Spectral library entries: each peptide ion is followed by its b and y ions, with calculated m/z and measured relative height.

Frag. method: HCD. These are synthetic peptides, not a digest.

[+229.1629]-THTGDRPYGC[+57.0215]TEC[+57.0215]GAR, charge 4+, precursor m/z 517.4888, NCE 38
175.119,47 [y1]
232.108,5 [y4^2+]
234.642,22 [b2^2+]
246.156,8 [y2]
285.166,9 [b3^2+]
299.830,2 [b6^3+]
303.178,48 [y3]
313.677,3 [b4^2+]
331.218,33 [b1]
332.180,1 [b7^3+]
386.535,2 [b8^3+]
405.542,8 [b9^3+]
449.241,12 [b6^2+]
458.886,1 [b10^3+]
463.208,100 [y4]
468.277,31 [b2]
497.767,2 [b7^2+]
569.324,2 [b3]
579.299,8 [b8^2+]
592.251,42 [y5]
607.809,35 [b9^2+]
626.346,2 [b4]
663.788,10 [y11^2+]
687.825,14 [b10^2+]
693.298,24 [y6]
721.301,6 [y12^2+]
738.349,2 [b11^2+]
741.373,10 [b5]
749.812,22 [y13^2+]
800.336,15 [y14^2+]
802.870,3 [b12^2+]
910.351,8 [y8]
1073.414,4 [y9]
1170.467,11 [y10]

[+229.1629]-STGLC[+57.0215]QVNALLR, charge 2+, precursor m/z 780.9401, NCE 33
175.119,100 [y1]
288.203,12 [y2]
317.202,55 [b1]
401.287,9 [y3]
418.250,26 [b2]
472.324,11 [y4]
475.271,23 [b3]
586.367,13 [y5]
588.355,37 [b4]
622.843,2 [y11^2+]
685.436,10 [y6]
748.386,24 [b5]
813.494,10 [y7]
876.445,27 [b6]
973.525,16 [y8]
975.513,18 [b7]
1086.609,5 [y9]
1089.556,11 [b8]
1143.630,19 [y10]
1160.593,17 [b9]
1244.678,17 [y11]
1273.677,13 [b10]
1386.761,11 [b11]

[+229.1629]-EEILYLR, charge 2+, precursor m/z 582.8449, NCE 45
175.119,100 [y1]
288.203,10 [y2]
359.213,22 [b1]
451.266,7 [y3]
488.255,93 [b2]
564.350,9 [y4]
601.339,97 [b3]
677.434,16 [y5]
714.424,72 [b4]
806.477,14 [y6]
877.487,16 [b5]

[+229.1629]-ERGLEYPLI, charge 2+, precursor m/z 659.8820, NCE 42
132.102,4 [y1]
245.186,11 [y2]
342.239,9 [y3]
343.213,9 [b4^2+]
359.213,4 [b1]
407.735,100 [b5^2+]
489.266,36 [b6^2+]
505.302,2 [y4]
515.314,5 [b2]
537.793,62 [b7^2+]
572.335,3 [b3]
594.335,5 [b8^2+]
685.419,6 [b4]
814.462,53 [b5]
977.525,18 [b6]

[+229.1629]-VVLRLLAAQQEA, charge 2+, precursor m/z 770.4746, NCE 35
329.239,32 [b1]
428.307,14 [b2]
462.334,9 [b6^2+]
497.852,14 [b7^2+]
533.371,15 [b8^2+]
541.391,8 [b3]
597.400,53 [b9^2+]
661.430,98 [b10^2+]
697.492,10 [b4]
725.951,100 [b11^2+]
923.660,9 [b6]
994.697,13 [b7]
1065.735,20 [b8]
1112.642,16 [y10]
1193.793,20 [b9]
1211.711,27 [y11]

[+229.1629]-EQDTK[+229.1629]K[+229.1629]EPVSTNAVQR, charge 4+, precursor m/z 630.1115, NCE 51
175.119,100 [y1]
303.178,17 [y2]
359.213,46 [b1]
402.246,10 [y3]
473.283,18 [y4]
487.271,20 [b2]
516.306,19 [b7^3+]
530.806,11 [b5^2+]
548.657,7 [b8^3+]
581.680,7 [b9^3+]
587.326,15 [y5]
602.298,79 [b3]
610.691,4 [b10^3+]
688.374,13 [y6]
703.346,12 [b4]
773.956,4 [b7^2+]
775.406,28 [y7]
874.474,10 [y8]
971.527,58 [y9]
1100.569,10 [y10]

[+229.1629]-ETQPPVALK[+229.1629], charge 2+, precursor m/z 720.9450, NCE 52
359.213,100 [b1]
376.276,41 [y1]
460.260,46 [b2]
489.360,18 [y2]
560.397,17 [y3]
588.319,31 [b3]
659.465,5 [y4]
685.372,3 [b4]
756.518,8 [y5]
853.571,4 [y6]

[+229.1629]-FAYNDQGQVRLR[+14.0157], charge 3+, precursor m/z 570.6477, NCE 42
189.135,75 [y1]
279.198,2 [y4^2+]
302.219,25 [y2]
343.227,3 [y5^2+]
371.738,6 [y6^2+]
377.239,48 [b1]
435.767,78 [y7^2+]
448.276,100 [b2]
458.320,2 [y3]
493.281,4 [y8^2+]
550.302,2 [y9^2+]
557.388,1 [y4]
611.339,43 [b3]
631.834,3 [y10^2+]
667.352,8 [y11^2+]
685.447,2 [y5]
704.862,2 [b10^2+]
742.468,4 [y6]
840.409,29 [b5]
870.527,3 [y7]

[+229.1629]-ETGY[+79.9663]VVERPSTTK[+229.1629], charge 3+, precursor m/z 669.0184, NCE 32
359.213,20 [b1]
376.276,11 [y1]
381.732,16 [y5^2+]
459.782,52 [y6^2+]
477.323,7 [y2]
517.282,2 [b3]
524.303,31 [y7^2+]
573.838,3 [y8^2+]
578.371,7 [y3]
622.300,100 [b8^2+]
665.403,6 [y4]
760.312,7 [b4]
762.456,66 [y5]
773.397,6 [y11^2+]
823.921,19 [y12^2+]
859.380,12 [b5]
958.448,11 [b6]
1087.491,10 [b7]